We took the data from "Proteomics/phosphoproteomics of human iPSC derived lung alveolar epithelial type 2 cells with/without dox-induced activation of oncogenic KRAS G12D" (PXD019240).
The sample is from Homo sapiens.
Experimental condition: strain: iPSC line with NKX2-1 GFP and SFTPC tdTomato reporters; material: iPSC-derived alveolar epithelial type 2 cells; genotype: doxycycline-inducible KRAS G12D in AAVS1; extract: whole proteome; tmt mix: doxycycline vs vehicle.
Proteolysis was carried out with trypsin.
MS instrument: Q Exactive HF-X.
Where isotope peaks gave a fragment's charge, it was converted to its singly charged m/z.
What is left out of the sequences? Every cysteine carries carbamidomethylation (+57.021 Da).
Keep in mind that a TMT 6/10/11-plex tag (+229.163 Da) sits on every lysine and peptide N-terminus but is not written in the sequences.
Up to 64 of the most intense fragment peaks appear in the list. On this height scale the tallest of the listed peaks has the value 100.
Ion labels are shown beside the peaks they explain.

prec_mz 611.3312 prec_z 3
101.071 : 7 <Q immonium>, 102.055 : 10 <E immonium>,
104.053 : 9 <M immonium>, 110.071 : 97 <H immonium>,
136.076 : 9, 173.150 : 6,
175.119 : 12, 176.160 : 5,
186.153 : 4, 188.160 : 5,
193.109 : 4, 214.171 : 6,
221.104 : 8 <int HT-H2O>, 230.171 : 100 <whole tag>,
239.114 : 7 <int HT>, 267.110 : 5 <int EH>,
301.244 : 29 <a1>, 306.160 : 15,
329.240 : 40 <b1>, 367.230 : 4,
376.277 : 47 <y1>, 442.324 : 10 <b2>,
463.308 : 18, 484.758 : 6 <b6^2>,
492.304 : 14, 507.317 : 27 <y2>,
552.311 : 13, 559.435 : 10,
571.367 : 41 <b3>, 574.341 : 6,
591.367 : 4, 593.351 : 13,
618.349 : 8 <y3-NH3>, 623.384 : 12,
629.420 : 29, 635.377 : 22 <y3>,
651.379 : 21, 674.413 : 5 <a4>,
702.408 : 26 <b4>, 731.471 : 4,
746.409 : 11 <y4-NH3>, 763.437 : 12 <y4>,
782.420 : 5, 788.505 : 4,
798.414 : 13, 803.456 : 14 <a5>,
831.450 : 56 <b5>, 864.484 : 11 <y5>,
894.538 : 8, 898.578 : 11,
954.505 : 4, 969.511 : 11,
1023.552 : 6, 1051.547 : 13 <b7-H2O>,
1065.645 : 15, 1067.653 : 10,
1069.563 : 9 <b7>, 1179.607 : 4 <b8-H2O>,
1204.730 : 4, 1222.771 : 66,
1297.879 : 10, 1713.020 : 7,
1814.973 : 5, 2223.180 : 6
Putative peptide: VLEMEHTQQMK (99%)
Monoisotopic mass: 1830.9738 Da
Matched intensity: 61%
Bonds covered: 10 of 10
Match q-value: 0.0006
Source protein: Dysbindin (DTNBP1, Q96EV8)
Position in protein: 181-191